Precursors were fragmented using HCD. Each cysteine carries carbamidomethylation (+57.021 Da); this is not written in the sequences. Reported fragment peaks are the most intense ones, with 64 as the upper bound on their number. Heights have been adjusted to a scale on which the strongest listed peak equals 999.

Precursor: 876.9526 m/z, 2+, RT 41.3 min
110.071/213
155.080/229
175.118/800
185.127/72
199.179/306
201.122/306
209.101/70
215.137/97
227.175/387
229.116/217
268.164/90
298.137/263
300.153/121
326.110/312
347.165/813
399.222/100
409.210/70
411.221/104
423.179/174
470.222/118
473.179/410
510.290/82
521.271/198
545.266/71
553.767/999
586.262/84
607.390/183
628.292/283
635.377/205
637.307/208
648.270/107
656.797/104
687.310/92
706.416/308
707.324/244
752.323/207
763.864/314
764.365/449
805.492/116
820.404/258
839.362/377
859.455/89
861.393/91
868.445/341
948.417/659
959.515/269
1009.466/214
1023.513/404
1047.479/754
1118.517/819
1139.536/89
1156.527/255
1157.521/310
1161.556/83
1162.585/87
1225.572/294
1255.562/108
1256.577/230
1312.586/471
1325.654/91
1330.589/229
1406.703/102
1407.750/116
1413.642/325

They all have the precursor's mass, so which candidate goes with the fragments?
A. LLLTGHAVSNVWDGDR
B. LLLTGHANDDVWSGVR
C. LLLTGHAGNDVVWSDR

A, LLLTGHAVSNVWDGDR.

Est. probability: 99%
Matched peaks: 110.071 imm. H, 175.118 y1, 199.179 a2, 209.101 internal-HA, 215.137 internal-LT, 227.175 b2, 347.165 y3, 607.390 a6, 628.292 y11++, 635.377 b6, 648.270 y5, 656.797 y12++, 706.416 b7, 707.324 y13++, 763.864 y14++, 764.365 y14++ 13C, 805.492 b8, 820.404 y15++, 861.393 y7, 868.445 parent-NH3++, 948.417 y8, 1047.479 y9, 1118.517 y10, 1255.562 y11, 1312.586 y12, 1413.642 y13